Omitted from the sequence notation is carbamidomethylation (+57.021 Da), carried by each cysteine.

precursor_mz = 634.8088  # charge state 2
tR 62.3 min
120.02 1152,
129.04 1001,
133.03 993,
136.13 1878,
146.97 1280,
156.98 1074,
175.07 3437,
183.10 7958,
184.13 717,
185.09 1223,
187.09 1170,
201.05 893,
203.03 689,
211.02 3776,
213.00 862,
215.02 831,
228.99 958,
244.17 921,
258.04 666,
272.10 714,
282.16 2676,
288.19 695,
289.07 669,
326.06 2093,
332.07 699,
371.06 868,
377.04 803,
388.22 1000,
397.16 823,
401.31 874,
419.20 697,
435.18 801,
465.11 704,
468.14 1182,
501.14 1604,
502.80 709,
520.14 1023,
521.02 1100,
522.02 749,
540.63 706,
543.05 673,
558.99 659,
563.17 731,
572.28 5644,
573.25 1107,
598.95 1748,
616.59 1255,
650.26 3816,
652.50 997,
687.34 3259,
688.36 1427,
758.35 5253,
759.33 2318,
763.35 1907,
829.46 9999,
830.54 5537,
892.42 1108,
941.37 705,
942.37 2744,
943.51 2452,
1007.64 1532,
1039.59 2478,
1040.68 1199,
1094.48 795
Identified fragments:
120.02: F immonium
146.97: a2
156.98: b2-H2O or y1-H2O
175.07: y1 or b2
244.17: b3-H2O
288.19: y2
377.04: b4
435.18: y3
563.17: y4
650.26: y5
763.35: y6
892.42: y7
1007.64: y8
Ranked matches:
1) SSSDEISQFLR (almost certain, 99%)
Mods: none | Elemental formula: C53H85N15O21 | Precursor mass error: -1.1 ppm | Explained intensity: 17% | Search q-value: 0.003 | Precursor neutral mass: 1267.603 Da

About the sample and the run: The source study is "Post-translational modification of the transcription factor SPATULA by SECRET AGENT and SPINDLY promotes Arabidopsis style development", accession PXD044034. Sample from Arabidopsis thaliana. Conditions of this sample: material: inflorescence. Peptides were generated by digestion with trypsin. The fragmentation method was HCD, and the measurements were made on Orbitrap Fusion. Fragment m/z values are accurate only to about 0.5.